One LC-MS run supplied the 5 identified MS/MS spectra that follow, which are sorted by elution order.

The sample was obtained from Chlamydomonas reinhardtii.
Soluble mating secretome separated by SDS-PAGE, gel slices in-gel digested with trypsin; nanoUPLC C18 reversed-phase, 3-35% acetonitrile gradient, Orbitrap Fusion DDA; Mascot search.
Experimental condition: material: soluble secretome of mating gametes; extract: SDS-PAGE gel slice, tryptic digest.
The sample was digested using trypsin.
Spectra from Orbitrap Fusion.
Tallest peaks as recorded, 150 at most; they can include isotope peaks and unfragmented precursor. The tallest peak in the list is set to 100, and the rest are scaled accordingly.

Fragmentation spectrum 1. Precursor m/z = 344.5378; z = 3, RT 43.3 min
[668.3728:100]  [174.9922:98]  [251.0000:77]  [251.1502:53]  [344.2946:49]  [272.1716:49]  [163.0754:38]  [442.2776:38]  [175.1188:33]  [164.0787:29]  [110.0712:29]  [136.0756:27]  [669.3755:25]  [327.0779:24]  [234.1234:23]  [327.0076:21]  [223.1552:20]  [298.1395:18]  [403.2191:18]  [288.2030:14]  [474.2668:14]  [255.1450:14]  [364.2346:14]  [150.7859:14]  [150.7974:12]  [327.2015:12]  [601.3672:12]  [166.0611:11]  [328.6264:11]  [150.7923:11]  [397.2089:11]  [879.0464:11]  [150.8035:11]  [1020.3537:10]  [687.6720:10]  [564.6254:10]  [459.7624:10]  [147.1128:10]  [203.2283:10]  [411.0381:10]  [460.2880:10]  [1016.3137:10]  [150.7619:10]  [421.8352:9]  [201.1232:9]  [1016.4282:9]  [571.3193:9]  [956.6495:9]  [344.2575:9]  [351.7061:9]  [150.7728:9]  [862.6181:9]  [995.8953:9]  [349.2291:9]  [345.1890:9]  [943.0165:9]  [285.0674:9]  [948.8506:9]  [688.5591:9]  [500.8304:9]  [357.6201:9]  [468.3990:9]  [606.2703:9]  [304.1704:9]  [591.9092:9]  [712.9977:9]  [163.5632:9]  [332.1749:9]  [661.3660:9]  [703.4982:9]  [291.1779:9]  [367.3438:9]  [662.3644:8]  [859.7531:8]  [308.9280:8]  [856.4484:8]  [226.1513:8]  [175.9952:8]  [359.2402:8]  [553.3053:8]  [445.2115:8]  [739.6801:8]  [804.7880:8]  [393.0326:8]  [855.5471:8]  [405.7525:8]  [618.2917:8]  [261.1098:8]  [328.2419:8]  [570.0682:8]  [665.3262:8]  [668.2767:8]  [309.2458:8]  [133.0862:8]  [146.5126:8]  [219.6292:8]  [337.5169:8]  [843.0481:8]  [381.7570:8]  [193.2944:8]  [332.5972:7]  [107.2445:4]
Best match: LLHPEAVPR (confidence 0.99)
Assignments:
| m/z | ion |
|---|---|
| 175.1188 | y1 |
| 272.1716 | y2 |
| 442.2776 | y4 |
| 571.3193 | y5 |
| 668.3728 | y6 |
| 403.2191 | y7++ |
| 459.7624 | y8++ |
| 364.2346 | b3 |
| 661.3660 | b6 |
| 255.1450 | y2-NH3 |
| 553.3053 | y5-H2O |
| 298.1395 | internal PEA |
| 397.2089 | internal PEAV |
| 110.0712 | Imm-H |
| 669.3755 | y6 M+1 |

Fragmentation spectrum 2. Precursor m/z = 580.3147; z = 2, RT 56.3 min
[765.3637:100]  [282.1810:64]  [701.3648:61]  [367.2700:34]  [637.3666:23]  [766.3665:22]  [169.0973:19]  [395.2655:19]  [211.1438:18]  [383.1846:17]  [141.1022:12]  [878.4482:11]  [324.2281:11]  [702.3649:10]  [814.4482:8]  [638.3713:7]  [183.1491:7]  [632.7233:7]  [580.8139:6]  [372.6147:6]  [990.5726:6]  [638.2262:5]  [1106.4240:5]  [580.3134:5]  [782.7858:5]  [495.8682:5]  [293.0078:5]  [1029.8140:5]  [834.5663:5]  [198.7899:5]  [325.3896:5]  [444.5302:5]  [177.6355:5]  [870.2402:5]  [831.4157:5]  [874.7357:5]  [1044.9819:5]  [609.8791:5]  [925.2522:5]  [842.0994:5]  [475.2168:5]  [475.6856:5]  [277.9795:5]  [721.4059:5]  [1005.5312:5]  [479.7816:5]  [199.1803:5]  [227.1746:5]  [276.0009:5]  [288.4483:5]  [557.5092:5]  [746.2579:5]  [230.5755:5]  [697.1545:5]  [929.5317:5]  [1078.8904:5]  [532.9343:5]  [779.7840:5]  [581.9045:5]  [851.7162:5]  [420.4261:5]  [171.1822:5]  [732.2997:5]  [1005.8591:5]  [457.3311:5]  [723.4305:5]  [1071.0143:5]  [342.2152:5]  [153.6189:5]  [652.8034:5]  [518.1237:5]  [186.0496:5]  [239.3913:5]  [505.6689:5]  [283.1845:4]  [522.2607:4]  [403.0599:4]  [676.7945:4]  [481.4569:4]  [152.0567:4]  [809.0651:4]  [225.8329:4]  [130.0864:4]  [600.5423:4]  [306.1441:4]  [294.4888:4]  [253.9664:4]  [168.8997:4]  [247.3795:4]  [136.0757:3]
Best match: APLIPGM[Oxidation]M[Oxidation]AVK (confidence 0.90)
Assignments:
| m/z | ion |
|---|---|
| 765.3637 | y7 |
| 383.1846 | y7++ |
| 878.4482 | y8 |
| 169.0973 | b2 |
| 282.1810 | b3 |
| 395.2655 | b4 |
| 130.0864 | y1-NH3 |
| 701.3648 | y7-CH4SO |
| 814.4482 | y8-CH4SO |
| 141.1022 | a2 |
| 367.2700 | a4 |
| 580.3134 | p++ |
| 324.2281 | internal PLI |
| 283.1845 | b3 M+1 |
| 580.8139 | p++ M+1 |
| 702.3649 | y7-CH4SO M+1 |
| 766.3665 | y7 M+1 |

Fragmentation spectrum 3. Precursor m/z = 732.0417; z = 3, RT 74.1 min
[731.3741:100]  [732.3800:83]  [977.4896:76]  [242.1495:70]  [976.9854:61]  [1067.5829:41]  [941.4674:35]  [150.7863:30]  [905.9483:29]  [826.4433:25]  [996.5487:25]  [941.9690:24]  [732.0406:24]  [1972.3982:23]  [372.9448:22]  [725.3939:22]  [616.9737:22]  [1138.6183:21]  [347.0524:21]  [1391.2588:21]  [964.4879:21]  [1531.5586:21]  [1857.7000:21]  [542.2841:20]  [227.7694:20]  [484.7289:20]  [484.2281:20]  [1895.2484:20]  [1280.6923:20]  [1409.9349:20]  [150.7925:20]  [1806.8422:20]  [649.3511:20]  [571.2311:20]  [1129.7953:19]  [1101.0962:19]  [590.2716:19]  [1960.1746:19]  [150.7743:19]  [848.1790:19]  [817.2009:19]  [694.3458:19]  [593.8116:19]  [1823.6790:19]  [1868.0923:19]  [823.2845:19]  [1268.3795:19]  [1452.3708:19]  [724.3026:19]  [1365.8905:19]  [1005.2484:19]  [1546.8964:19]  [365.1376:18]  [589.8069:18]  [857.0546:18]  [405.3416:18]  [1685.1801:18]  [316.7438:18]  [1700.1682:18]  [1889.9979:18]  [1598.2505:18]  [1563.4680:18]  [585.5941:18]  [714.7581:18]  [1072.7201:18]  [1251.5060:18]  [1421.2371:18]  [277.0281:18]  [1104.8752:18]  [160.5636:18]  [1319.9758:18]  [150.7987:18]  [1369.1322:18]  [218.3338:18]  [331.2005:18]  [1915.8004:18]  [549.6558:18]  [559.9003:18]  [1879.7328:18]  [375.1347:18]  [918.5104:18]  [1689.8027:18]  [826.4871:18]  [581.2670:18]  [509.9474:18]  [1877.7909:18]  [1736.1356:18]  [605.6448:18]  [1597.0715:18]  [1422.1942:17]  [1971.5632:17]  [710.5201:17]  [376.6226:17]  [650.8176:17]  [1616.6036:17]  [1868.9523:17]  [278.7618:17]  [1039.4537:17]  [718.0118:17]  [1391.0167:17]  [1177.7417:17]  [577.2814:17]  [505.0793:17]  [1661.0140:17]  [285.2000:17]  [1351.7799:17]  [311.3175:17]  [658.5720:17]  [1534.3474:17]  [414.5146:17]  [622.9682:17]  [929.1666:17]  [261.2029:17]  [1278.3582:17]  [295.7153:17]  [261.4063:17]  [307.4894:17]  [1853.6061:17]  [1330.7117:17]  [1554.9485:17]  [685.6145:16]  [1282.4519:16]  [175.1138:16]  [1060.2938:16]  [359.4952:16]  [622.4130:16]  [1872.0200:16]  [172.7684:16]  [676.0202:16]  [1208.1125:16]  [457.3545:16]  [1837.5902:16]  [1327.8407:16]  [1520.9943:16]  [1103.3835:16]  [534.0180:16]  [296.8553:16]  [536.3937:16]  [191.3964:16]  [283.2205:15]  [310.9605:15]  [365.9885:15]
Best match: LQAAQDDATAAAAGLTAAHEAVK (confidence 0.90)
Assignments:
| m/z | ion |
|---|---|
| 725.3939 | y7 |
| 826.4433 | y8 |
| 996.5487 | y10 |
| 1067.5829 | y11 |
| 1138.6183 | y12 |
| 1280.6923 | y14 |
| 905.9483 | y19++ |
| 941.4674 | y20++ |
| 976.9854 | y21++ |
| 694.3458 | y22+++ |
| 242.1495 | b2 |
| 732.0406 | p+++ |
| 941.9690 | y20++ M+1 |
| 977.4896 | y21++ M+1 |

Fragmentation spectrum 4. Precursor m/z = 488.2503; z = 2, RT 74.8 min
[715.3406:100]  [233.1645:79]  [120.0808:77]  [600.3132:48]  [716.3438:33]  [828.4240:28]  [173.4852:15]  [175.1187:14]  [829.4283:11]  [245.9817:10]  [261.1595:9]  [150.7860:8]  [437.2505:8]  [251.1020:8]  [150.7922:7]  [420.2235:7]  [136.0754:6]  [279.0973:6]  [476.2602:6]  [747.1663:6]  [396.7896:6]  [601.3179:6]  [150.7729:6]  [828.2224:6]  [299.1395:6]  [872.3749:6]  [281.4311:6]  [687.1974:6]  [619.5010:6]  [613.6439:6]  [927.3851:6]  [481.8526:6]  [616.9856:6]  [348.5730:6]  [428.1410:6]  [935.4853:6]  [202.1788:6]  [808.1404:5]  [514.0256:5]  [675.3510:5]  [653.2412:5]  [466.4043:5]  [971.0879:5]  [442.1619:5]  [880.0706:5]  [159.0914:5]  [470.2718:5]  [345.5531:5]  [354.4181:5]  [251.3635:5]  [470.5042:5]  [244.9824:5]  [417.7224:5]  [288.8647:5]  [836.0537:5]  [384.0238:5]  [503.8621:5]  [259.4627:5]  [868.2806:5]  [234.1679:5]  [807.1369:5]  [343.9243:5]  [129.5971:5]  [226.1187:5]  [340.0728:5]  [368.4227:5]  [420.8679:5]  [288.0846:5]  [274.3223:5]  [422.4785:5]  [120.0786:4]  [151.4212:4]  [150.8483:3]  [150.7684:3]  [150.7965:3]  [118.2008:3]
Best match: FLDYYVR (confidence 0.99)
Assignments:
| m/z | ion |
|---|---|
| 175.1187 | y1 |
| 437.2505 | y3 |
| 600.3132 | y4 |
| 715.3406 | y5 |
| 828.4240 | y6 |
| 261.1595 | b2 |
| 420.2235 | y3-NH3 |
| 233.1645 | a2 |
| 251.1020 | internal DY-CO |
| 279.0973 | internal DY |
| 442.1619 | internal DYY |
| 120.0808 | Imm-F |
| 136.0754 | Imm-Y |
| 234.1679 | a2 M+1 |
| 601.3179 | y4 M+1 |
| 716.3438 | y5 M+1 |
| 829.4283 | y6 M+1 |

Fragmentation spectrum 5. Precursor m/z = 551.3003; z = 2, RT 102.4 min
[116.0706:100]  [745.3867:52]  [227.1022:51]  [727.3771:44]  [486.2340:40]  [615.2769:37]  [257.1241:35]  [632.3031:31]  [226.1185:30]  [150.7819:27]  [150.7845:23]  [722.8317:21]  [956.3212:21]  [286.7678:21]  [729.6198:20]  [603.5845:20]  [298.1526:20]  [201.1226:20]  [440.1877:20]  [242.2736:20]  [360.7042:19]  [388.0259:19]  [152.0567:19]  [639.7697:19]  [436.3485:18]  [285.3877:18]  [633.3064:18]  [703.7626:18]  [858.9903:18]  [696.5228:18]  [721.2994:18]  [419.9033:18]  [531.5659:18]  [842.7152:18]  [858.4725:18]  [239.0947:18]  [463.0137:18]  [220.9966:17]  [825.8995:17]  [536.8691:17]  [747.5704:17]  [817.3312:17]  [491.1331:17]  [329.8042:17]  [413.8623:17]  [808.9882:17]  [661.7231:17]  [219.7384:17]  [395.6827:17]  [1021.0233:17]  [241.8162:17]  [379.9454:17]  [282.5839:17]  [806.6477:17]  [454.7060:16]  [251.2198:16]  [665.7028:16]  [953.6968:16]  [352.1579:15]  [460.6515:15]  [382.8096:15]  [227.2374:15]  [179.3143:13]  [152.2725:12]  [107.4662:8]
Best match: QQFVELLQP (confidence 0.99)
Assignments:
| m/z | ion |
|---|---|
| 116.0706 | y1 |
| 257.1241 | b2 |
| 632.3031 | b5 |
| 745.3867 | b6 |
| 858.4725 | b7 |
| 226.1185 | y2-H2O |
| 227.1022 | y2-NH3 |
| 486.2340 | b4-NH3 |
| 615.2769 | b5-NH3 |
| 727.3771 | b6-H2O |
| 633.3064 | b5 M+1 |